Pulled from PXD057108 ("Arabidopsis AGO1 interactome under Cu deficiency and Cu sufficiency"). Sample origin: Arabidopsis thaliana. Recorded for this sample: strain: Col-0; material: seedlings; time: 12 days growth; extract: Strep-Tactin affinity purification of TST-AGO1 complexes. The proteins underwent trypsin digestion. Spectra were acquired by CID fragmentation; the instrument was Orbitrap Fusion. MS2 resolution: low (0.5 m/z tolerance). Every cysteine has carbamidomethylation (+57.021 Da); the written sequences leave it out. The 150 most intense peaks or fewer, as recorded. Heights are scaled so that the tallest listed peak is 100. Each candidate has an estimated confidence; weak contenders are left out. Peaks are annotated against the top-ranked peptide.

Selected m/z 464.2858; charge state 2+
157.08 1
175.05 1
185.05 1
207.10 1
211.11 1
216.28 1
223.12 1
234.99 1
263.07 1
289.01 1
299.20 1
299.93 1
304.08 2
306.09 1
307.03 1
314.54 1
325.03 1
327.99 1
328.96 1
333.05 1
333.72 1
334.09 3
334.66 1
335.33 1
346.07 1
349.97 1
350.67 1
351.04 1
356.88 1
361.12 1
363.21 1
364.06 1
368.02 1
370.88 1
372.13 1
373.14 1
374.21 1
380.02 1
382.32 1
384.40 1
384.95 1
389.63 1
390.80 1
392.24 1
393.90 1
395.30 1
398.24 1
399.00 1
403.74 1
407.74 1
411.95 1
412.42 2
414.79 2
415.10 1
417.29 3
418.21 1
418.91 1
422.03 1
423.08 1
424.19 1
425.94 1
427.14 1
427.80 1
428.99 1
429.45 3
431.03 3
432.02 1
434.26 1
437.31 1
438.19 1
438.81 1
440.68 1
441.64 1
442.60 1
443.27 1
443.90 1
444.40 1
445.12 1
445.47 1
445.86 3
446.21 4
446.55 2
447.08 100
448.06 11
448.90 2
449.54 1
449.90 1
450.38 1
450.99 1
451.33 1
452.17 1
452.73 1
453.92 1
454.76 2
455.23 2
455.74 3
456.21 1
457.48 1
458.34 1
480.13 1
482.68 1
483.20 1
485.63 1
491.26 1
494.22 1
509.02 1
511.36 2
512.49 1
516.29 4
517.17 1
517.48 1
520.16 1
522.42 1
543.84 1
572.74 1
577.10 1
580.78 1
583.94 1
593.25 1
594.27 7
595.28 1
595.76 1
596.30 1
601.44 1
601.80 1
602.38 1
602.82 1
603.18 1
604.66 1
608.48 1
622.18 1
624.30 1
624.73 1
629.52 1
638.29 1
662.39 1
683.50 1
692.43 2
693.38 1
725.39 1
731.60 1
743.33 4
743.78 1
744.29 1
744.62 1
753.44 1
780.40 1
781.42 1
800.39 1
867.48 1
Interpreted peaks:
- y3, 417.29
- y4, 516.29
- y6, 743.33
- y3 isotope, 418.21
- y4 isotope, 517.17
Match: ALNLVLER
Match confidence: high
Other contenders: none
Molecular formula: C41H74N12O12
Mass error: +2.3 ppm
Matched intensity: 6%
Cleavages seen: 3 of 7
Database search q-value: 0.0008
Organism: Arabidopsis thaliana
Precursor neutral mass: 926.557 Da
Residues the ladder does not order: A1-L2, N3-L4, L6-R8